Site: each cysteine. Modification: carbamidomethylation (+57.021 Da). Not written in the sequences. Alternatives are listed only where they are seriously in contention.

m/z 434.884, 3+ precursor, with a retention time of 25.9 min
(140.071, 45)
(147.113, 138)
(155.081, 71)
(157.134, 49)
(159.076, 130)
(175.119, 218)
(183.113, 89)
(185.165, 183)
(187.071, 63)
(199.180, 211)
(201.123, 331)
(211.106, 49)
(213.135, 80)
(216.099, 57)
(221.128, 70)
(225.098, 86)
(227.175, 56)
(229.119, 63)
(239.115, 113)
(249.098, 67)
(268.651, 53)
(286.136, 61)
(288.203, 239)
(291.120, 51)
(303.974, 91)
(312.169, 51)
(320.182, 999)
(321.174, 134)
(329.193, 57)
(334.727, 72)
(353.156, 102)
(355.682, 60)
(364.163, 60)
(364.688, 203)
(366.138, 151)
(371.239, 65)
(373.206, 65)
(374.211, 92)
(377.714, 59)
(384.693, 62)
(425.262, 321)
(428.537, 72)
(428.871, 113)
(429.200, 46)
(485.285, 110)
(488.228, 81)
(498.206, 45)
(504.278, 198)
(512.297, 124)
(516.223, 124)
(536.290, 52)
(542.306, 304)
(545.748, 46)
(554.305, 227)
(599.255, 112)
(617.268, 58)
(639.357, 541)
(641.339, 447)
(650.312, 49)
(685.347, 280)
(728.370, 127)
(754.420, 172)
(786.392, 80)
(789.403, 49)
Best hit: LVDADGM(ox)TSLHK - high, 90%
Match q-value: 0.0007
Species: Bos taurus
Residues the ladder does not order: L1-V2, A4-D5, G6-H11
Matched peaks: 147.113 -> y1 | 789.403 -> y7 | 488.228 -> y9(2+) | 545.748 -> y10(2+) | 364.163 -> y10(3+) | 185.165 -> a2 | 429.200 -> p-NH3(3+)
Probably mixed in: HTNYTMEHIR, charge 3, m/z 434.54; its peaks: 175.119 -> y1 | 239.115 -> b2 | 288.203 -> y2 | 353.156 -> b3 | 425.262 -> y3 | 516.223 -> b4 | 554.305 -> y4 | 617.268 -> b5 | 685.347 -> y5 | 786.392 -> y6

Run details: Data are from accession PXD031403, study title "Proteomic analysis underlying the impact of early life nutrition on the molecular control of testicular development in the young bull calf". The origin of the sample is Bos taurus. The sample: material: testes parenchyma. The protease here was trypsin. Fragmentation by HCD; spectra measured on Q Exactive.